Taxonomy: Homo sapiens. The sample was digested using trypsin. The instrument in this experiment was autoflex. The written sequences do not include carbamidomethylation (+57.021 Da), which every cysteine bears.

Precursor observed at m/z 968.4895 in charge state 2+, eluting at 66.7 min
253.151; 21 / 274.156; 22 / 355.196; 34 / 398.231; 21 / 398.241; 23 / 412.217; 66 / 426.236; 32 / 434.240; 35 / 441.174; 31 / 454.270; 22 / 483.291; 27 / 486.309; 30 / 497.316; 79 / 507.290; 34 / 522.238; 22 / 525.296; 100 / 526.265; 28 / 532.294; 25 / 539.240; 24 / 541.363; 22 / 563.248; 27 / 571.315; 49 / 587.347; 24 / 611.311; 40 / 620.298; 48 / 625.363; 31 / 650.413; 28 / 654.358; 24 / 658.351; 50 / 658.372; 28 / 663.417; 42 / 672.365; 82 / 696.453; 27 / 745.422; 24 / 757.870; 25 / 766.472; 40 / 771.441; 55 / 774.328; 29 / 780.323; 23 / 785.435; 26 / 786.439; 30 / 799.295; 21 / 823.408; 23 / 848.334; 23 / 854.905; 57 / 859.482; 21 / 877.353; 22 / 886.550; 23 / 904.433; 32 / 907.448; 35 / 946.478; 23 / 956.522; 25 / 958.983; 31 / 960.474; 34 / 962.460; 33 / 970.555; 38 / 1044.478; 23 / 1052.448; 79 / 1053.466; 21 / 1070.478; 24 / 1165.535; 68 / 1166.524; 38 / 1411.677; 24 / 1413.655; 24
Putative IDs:
1) LPSGAVFVIANSCVEMNK - fairly high, 90%
Mods: only the fixed ones
Formula: C84H138N22O26S2
Calculated mass: 1934.9594 Da
Explained intensity: 34%
Bonds covered: 8 of 17
Protein: N-acetylgalactosamine kinase (GALK2, Q01415)
Location: 217-234
Taxon: Homo sapiens
Precursor neutral mass: 1934.964 Da
Fragment annotation:
ion	m/z
y5	620.30
y6	780.32
y9	1052.45
y10	1165.54
y12	1411.68
b4	355.20
b5	426.24
b6	525.30
b7	672.37
b8	771.44
y16-NH3++	854.91
b6-H2O	507.29
b7-H2O	654.36
a5	398.24
internal PSGAV	412.22